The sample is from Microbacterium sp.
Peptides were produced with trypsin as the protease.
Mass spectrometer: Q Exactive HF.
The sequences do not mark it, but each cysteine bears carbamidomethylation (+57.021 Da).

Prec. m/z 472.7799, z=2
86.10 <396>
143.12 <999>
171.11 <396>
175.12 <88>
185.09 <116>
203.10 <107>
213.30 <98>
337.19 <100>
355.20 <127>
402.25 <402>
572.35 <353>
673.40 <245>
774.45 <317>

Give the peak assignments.
175.12 → y1
402.25 → y4
572.35 → y6
673.40 → y7
774.45 → y8
171.11 → b2
355.20 → b4-H2O
143.12 → a2
185.09 → int. TT-H2O
203.10 → int. TT
86.10 → immonium L/I

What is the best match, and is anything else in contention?
GITTVAGLGR
Conf.: 99%
Alternative assignments: none in contention

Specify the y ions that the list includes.
y1, y4, y6, y7 and y8.

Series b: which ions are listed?
b2.

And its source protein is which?
Dihydrolipoyl dehydrogenase (lpdA, A0ACD4BA94, Microbacterium maritypicum), residues 107 to 116.

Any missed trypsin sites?
Zero missed sites.